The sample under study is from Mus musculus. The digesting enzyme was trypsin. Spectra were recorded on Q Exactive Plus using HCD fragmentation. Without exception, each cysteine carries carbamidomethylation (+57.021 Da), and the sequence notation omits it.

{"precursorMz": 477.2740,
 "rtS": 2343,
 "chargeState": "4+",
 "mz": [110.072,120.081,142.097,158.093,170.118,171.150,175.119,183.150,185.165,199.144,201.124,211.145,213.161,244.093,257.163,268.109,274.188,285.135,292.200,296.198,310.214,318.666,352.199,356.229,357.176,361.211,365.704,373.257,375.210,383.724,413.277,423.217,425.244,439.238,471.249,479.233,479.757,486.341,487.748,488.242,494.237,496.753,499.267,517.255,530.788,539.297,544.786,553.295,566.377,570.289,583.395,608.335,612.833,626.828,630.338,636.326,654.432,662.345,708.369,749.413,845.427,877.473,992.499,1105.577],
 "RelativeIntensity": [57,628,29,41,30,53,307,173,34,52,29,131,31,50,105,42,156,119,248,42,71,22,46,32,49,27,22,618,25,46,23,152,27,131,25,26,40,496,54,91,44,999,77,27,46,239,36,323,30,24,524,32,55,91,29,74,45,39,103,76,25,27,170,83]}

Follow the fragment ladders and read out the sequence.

In neutral form, the 4+ precursor at m/z 477.2740 has a mass of 1905.067 Da.

The y ions, taken from the C-terminus, build up from water plus a proton (19.018):
y1 175.119: +156.101 = R
y2 274.188: +99.069 = V
y3 373.257: +99.069 = V
y4 486.341: +113.084 = L/I
y5 583.395: +97.054 = P
y6 654.432: +71.037 = A
From the last y ion up to MH+: 1251.64 = an unassigned stretch

b ladder, starting at 1.007 for a proton, read from the N-terminus:
b2 285.135: +284.128 = maybe F + H; order not shown
b 499.267: +214.132 = maybe L/I + T; order not shown
b 636.326: +137.059 = H
b 749.413: +113.087 = L/I
b 877.473: +128.060 = Q
b 992.499: +115.026 = D
b 1105.577: +113.078 = L/I

Given the precursor mass, the b ion at 1105.577 and the y ion at 654.432 break bonds that are 147.07 apart: F

These singly charged ions give only part of the sequence: [284.128 Da][214.132 Da]HLQDLFAPLVVR. L stands for leucine or isoleucine, which have the same mass.

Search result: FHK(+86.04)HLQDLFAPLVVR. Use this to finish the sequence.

FH accounts for the 284.128 gap (calc. 284.127).
K(+86.04) accounts for the 214.132 gap (calc. 214.132).
Calculated mass 1905.062 Da; observed 1905.067 Da.

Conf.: 0.90
Annotated peaks: b7++ 496.753, F immonium 120.081, y3 373.257, y5 583.395, y4 486.341, b8++ 553.295, y1 175.119, y5++ 292.200, internal PL-CO 183.150, b7 992.499, y2 274.188, internal PL 211.145, b6++ 439.238, b2 285.135, y2-NH3 257.163, b7-NH3++ 488.242, b9++ 626.828, b8 1105.577, b3 499.267, b5 749.413, b4 636.326, internal PLV 310.214, H immonium 110.072, b7-H2O++ 487.748, internal VV-CO 171.150, internal VV 199.144, internal QD 244.093, internal LQD 357.176, internal HK(+86.04) 352.199, y6 654.432, internal HLQD 494.237, y1-NH3 158.093, b10++ 662.345, b8-NH3++ 544.786, internal LV-CO 185.165, y3-NH3 356.229, a4 608.335, internal LV 213.161, b6 877.473, b5++ 375.210, b4++ 318.666